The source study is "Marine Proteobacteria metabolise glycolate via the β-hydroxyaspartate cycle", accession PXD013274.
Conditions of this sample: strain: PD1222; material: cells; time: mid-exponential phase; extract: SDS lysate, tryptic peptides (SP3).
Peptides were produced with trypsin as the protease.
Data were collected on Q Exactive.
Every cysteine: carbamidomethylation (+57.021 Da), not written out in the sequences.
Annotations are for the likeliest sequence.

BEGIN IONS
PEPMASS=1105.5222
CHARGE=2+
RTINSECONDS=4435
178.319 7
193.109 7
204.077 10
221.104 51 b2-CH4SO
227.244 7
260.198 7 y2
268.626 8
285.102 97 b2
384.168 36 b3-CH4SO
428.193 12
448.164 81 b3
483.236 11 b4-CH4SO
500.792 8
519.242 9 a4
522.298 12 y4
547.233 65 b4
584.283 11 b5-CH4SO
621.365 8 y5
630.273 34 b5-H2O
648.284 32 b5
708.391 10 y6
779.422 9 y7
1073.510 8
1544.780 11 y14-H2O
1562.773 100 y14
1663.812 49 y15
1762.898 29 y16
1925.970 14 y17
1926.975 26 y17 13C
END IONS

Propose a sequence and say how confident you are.
M(+15.99)HYVTPDSLNEQASVDFLK [confident, 99%]

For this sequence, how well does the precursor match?
The calculated m/z comes out at 1105.5253, for an error of -2.8 ppm.

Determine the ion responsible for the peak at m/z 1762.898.
The annotation at m/z 1762.898 is y16, which stands for the last 16 residues (VTPDSLNEQASVDFLK), charge 1+.